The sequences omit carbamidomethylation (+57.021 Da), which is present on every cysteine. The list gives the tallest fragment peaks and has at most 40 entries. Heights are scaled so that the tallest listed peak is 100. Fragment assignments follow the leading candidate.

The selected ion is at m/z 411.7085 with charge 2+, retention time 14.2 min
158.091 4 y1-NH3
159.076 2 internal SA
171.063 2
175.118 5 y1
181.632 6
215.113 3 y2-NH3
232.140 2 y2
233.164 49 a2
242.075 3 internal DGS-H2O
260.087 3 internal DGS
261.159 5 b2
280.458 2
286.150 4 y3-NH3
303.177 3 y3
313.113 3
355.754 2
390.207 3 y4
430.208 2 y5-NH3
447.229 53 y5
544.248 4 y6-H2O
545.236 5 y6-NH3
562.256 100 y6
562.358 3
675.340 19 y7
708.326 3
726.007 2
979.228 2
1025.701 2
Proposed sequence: FLDGSAGR, probability 99%
Monoisotopic mass: 821.4032 Da
Precursor mass error: -0.9 ppm
Cleavages seen: 7 of 7
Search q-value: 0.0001
Residues the ladder does not order: none

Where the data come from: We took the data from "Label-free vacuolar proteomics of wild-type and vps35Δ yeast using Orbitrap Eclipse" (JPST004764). Species of origin: Saccharomyces cerevisiae. Sample conditions: strain: BY4741; material: isolated vacuoles; genotype: vps35 deletion; time: stationary phase. Protein cleavage by trypsin. Tandem mass spectra were obtained on Orbitrap Eclipse by means of HCD fragmentation.